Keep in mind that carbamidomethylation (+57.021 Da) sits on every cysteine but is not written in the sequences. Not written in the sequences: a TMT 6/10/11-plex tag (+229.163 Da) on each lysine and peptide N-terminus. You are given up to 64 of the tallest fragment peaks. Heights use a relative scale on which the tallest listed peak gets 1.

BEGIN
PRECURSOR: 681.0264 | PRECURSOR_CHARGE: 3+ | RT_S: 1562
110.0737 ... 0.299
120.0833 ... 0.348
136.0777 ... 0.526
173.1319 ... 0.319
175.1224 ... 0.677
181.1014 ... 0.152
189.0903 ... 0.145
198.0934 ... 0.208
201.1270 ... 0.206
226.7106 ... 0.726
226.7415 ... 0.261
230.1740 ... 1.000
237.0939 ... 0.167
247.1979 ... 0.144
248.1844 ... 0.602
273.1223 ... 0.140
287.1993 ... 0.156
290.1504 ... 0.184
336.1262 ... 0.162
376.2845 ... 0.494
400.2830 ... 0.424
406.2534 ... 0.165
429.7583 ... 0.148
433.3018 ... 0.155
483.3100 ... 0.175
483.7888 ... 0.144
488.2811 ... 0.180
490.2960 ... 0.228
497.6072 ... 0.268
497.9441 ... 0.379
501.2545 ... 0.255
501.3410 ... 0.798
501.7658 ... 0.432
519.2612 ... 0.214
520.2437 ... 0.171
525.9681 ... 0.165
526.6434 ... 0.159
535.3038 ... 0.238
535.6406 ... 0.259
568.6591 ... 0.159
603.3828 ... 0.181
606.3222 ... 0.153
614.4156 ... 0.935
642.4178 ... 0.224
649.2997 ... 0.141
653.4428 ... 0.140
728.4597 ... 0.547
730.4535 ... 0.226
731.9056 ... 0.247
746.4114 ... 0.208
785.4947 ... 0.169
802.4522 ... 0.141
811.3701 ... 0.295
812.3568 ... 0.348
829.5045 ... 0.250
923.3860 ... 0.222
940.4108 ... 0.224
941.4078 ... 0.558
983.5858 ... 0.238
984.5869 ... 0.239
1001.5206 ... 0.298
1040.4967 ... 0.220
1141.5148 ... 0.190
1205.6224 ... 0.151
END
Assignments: imm. Y at 136.08, y1 at 175.12, intact tag at 230.17, y2-NH3 at 273.12, b1 at 287.20, y2 at 290.15, b2 at 400.28, b3-H2O at 483.31, b3 at 501.34, y4 at 520.24, b4 at 614.42, y5 at 649.30, b5 at 728.46, y6 at 812.36, b6 at 829.50, y7-H2O at 923.39, y7 at 941.41, b8-H2O at 983.59, b8-NH3 at 984.59, y8 at 1040.50, y9 at 1141.51
Sequences that fit:
1. GITINTATVEYETEN(deam)R (0.99)
Elemental formula: C84[13C]4H142N21[15N]O33 | Precursor error: +17.6 ppm | Cleavages seen: 14 of 15 | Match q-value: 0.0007 | Measured neutral mass: 2040.057 Da

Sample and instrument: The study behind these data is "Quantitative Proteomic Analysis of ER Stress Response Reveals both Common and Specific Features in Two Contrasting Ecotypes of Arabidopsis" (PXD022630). The biological material was derived from Arabidopsis thaliana. Sample details: material: whole seedlings. Proteolysis was carried out with trypsin. For these measurements the instrument was Q Exactive and fragmentation was done by HCD.